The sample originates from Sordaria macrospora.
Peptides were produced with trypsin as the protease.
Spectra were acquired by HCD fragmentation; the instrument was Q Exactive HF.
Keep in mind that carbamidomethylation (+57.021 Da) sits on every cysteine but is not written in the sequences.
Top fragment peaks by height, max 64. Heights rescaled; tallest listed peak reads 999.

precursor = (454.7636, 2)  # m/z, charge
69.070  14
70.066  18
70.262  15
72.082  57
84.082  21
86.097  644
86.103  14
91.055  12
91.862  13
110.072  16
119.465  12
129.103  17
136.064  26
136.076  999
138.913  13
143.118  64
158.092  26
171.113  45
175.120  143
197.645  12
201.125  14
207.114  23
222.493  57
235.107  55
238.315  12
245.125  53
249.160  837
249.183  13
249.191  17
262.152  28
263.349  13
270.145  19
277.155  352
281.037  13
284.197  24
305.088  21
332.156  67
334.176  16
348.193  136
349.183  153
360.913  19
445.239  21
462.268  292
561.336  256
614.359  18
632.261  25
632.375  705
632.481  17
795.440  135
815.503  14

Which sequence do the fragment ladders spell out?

The precursor ion at m/z 454.7636 carries charge 2+, so its neutral mass is 907.513 Da.

In the y series, reading runs from the C-terminus and begins at water plus a proton (19.018):
y1 175.120: +156.102 = R
y2 262.152: +87.032 = S
y3 349.183: +87.031 = S
y4 462.268: +113.085 = L/I
y5 561.336: +99.068 = V
y6 632.375: +71.039 = A
y7 795.440: +163.065 = Y
Going from the last y ion to the whole peptide (MH+): 113.08 = L/I

With a proton (1.007) as the starting point, the b ladder from the N-terminus reads:
b2 277.155: +276.148 = a gap consistent with L/I + Y
b3 348.193: +71.038 = A

The matching peptide is LYAVISSR; 907.513 Da is its calculated mass. Note that the steps do not separate L from I.

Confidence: 99%
Ions assigned: {"immonium V": 72.08, "immonium L/I": 86.10, "immonium Y": 136.08, "AV-28 internal": 143.12, "y1-17": 158.09, "AV internal": 171.11, "y1": 175.12, "IS internal": 201.13, "YA-28 internal": 207.11, "YA internal": 235.11, "y2-17": 245.13, "a2": 249.16, "y2": 262.15, "b2": 277.16, "AVI internal": 284.20, "y3-17": 332.16, "YAV internal": 334.18, "b3": 348.19, "y3": 349.18, "y4-17": 445.24, "y4": 462.27, "y5": 561.34, "y6-18": 614.36, "y6": 632.38, "y7": 795.44}